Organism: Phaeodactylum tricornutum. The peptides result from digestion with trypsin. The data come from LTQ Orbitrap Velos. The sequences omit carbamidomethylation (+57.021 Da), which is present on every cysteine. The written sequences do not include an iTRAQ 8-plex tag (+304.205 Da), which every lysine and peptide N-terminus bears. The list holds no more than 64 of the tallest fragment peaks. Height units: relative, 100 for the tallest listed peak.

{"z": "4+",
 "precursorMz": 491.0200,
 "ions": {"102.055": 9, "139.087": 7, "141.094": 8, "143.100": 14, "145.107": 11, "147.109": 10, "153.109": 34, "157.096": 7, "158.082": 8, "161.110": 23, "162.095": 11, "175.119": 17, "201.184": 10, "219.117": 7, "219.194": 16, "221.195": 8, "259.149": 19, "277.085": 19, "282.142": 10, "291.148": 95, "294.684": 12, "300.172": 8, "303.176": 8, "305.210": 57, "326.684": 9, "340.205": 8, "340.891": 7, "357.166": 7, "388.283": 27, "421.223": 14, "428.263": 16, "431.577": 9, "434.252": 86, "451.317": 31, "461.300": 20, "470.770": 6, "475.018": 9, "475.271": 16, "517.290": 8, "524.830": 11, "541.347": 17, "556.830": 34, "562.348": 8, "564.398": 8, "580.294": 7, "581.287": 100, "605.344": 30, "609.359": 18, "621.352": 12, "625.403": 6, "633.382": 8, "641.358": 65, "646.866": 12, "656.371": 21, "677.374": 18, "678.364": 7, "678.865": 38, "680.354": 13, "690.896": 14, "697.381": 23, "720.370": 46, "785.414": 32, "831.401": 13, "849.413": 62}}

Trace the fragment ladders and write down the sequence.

The 4+ precursor ion, m/z 491.0200, has neutral mass 1960.051 Da.

From a start of water plus a proton (19.018), the y ions read from the C-terminal end:
y1 175.119: +156.101 = R
y3 421.223: +246.104 = a gap (could be M(+15.99) + V, in either order)
y5 605.344: +184.121 = a gap (could be A + L/I, in either order)
y6 720.370: +115.026 = D
y7 849.413: +129.043 = E
End of the y ladder to MH+: 1111.65 = unidentified residues

The b ladder begins at 1.007 (a proton) and is read from the N-terminus:
b1 434.252: +433.245 = E with the terminal +304.21
b2 581.287: +147.035 = M(+15.99)
b3 680.354: +99.067 = V

b 680.354 plus y 849.413 differs from the neutral mass plus two protons by 432.30 = K(+304.21)

Result: EM(ox)VKED[184.121][246.104]R, incomplete where a mass is shown.

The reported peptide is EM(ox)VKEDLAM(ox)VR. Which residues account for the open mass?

184.121 = LA (calculated 184.121)
246.104 = M(ox)V (calculated 246.104)
Its calculated mass is 1960.058 Da, and the precursor gives 1960.051.

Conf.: almost certain
Annotated peaks: [(102.06, "imm. E"), (175.12, "y1"), (303.18, "y5^2"), (305.21, "intact tag"), (421.22, "y3"), (428.26, "y4-CH4SO"), (434.25, "b1"), (475.02, "parent-CH4SO^4"), (475.27, "parent-CH4SO^4 M+1"), (517.29, "b2-CH4SO"), (541.35, "y5-CH4SO"), (556.83, "b4^2"), (562.35, "int(KE)"), (581.29, "b2"), (605.34, "y5"), (609.36, "y8-CH4SO^2"), (621.35, "b5^2"), (641.36, "y8^2"), (656.37, "y6-CH4SO"), (677.37, "int(KED)"), (678.87, "b6^2"), (680.35, "b3"), (690.90, "y9^2"), (720.37, "y6"), (785.41, "y7-CH4SO"), (831.40, "y7-H2O"), (849.41, "y7")]